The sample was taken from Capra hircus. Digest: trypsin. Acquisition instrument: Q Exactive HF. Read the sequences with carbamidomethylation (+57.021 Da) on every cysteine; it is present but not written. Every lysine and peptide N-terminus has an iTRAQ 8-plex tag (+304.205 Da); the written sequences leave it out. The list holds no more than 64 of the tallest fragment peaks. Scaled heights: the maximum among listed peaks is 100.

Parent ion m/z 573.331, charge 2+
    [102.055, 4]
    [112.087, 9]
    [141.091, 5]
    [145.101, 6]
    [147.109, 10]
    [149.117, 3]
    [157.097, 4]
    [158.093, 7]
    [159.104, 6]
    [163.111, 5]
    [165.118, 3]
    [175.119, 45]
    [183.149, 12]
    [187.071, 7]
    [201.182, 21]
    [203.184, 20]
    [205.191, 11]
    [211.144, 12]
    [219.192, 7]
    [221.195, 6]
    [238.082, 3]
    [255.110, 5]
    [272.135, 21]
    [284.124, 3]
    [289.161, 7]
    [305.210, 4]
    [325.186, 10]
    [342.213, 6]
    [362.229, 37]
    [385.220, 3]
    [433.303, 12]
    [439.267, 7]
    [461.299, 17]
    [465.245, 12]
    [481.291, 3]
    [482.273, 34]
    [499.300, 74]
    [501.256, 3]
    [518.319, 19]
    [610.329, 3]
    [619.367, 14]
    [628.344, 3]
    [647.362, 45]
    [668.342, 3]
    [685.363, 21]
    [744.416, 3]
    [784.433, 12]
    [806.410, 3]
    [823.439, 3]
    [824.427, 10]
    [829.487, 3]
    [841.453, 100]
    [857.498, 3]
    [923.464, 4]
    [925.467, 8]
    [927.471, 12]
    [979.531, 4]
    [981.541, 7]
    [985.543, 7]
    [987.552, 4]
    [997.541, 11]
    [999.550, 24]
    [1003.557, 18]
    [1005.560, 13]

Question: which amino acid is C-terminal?
R, that is, arginine.

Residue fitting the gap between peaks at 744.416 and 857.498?
The distance between the peaks is 113.082, which fits the residue mass of leucine or isoleucine (L/I), 113.084.

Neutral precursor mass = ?
Take the m/z, subtract 1.00728, multiply what remains by 2, and you get 1144.647 Da.

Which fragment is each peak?
y1 +R (175.119), y2 +N (289.161), y4 +PL (499.300), y5 +E (628.344), y6 +G (685.363), y7 +V (784.433), b1 +G (362.229), b2 +V (461.299), b3 +G (518.319), b4 +E (647.362), b5 +P (744.416), b6 +L (857.498), y1-NH3 (158.093), y2-NH3 (272.135), y3-NH3 (385.220), y4-NH3 (482.273), y5-H2O (610.329), y6-NH3 (668.342), a2 (433.303), a4 (619.367), internal VG (157.097), internal PL-CO (183.149), internal GE (187.071), internal PL (211.144), internal GEP (284.124), internal PLN (325.186), E immonium (102.055), R-NH3 immonium (112.087), tag ion (305.210)

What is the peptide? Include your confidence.
GVGEPLNR, probability 0.99